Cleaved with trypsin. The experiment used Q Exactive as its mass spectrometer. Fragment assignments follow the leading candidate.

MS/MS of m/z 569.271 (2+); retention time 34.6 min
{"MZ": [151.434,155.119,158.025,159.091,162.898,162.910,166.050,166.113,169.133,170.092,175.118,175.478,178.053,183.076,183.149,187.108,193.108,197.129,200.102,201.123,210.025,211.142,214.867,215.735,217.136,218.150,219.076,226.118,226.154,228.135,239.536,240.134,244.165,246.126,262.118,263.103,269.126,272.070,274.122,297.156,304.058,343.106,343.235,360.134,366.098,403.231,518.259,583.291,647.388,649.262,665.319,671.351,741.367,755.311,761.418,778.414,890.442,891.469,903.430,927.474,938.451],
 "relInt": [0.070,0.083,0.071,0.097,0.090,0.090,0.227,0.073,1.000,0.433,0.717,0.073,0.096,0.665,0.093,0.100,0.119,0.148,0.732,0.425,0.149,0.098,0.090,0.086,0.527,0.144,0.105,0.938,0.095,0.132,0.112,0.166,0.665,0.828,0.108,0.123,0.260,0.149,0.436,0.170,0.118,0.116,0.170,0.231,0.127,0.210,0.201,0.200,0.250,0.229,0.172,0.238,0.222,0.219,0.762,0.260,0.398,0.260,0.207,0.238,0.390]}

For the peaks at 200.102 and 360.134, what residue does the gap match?
The gap is 160.032, which matches cysteine (C) with carbamidomethylation, residue mass 160.031.

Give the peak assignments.
218.150: y2+, 403.231: y4+, 518.259: y5+, 665.319: y6+, 778.414: y7+, 938.451: y8+, 200.102: b2+, 360.134: b3+, 201.123: y2-NH3+, 183.076: b2-NH3+, 343.106: b3-NH3+

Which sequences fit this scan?
AQC[+57.0215]LFDANKA - 0.99

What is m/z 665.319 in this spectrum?
Ion: y6+. m/z: 665.319. Corresponds to the last 6 residues (FDANKA), charge 1+.

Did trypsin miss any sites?
Missed sites: 1, after K9.

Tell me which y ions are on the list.
y2, y4, y5, y6, y7 and y8.

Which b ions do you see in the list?
b2 and b3.